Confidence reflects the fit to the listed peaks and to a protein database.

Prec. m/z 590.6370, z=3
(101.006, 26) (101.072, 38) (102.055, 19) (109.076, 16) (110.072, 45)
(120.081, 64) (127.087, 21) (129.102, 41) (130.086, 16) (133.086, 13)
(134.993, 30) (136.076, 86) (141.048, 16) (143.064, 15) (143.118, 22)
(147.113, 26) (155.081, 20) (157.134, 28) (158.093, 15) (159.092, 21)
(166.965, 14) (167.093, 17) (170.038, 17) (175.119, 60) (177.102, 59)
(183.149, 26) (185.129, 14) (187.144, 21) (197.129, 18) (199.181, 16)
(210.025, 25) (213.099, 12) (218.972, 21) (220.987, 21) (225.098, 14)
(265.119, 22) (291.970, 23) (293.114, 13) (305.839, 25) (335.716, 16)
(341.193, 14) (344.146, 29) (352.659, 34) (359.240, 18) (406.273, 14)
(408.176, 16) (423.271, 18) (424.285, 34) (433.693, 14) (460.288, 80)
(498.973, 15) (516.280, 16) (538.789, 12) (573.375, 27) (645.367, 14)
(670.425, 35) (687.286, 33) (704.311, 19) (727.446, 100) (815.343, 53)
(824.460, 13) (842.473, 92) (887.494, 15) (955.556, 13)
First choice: (cam)-FSHSGNQLDGPITALR 45%; FSH(cam)SGNQLDGPITALR 25%; something unlisted 30%
Localization is not certain.
Neutral mass: 1768.889 Da
Labelled peaks (first sequence):
101.072 imm Q
110.072 imm H
120.081 imm F
127.087 int GP-CO
155.081 int GP
157.134 int AL-CO
158.093 y1-NH3
175.119 y1
177.102 a1
185.129 int AL
225.098 int SH
335.716 y6²⁺
344.146 b6²⁺
359.240 y3
408.176 b7²⁺
460.288 y4
573.375 y5
670.425 y6
687.286 b6
727.446 y7
815.343 b7
824.460 y8-H2O
842.473 y8
955.556 y9

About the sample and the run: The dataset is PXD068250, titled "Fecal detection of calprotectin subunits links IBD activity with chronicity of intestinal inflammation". The sample originates from Homo sapiens. The study examines the configurations (dimers versus heterotetramer) and functions of the calprotectin subunits S100A8 and S100A9 in inflammatory bowel disease. Stool from patients with active IBD was used for co-immunoprecipitation with S100A8 or S100A9 antibodies to define their protein interaction partners, and size-exclusion fractions of stool and recombinant proteins were analysed by LC-MS/MS. enzyme=trypsin. The spectra come from Orbitrap Eclipse, and fragmentation was by HCD.